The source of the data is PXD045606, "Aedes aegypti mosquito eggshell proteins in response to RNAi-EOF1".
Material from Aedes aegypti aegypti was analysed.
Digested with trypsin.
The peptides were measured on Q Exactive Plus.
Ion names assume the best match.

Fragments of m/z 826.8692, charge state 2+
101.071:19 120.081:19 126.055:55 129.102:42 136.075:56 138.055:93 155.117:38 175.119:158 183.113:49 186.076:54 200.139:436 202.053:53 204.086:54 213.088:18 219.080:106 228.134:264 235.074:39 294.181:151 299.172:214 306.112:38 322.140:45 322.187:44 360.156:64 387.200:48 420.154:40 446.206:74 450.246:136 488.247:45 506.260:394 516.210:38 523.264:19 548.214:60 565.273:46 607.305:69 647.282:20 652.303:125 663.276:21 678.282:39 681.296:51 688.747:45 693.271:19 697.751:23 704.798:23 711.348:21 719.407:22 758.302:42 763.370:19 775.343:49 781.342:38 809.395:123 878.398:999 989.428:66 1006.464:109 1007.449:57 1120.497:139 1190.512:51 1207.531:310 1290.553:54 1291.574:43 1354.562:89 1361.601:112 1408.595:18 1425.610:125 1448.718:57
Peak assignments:
  175.119 y1 +R
  322.187 y2 +F
  450.246 y3 +Q
  565.273 y4 +D
  652.303 y5 +S
  781.342 y6 +E
  878.398 y7 +P
  1006.464 y8 +Q
  1120.497 y9 +N
  1207.531 y10 +S
  1354.562 y11 +M(ox)
  1425.610 y12 +A
  228.134 b2 +NI
  299.172 b3 +A
  446.206 b4 +M(ox)
  647.282 b6 +SN
  775.343 b7 +Q
  989.428 y8-NH3
  1190.512 y10-NH3
  1361.601 y12-CH4SO
  704.798 y12-NH3^2+
  516.210 b5-NH3
  200.139 a2
  219.080 int AM(ox)
  235.074 int M(ox)S
  306.112 int AM(ox)S
  420.154 int AM(ox)SN
  101.071 immonium Q
  120.081 immonium F
Best hit: NIAM(ox)SNQPESDQFR, probability 99%
Modified residues: oxidation on M4 | Molecular formula: C67H105N21O26S | Backbone bonds with an ion: 12 of 13 | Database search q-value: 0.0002 | Stretches of unproven order: N1-I2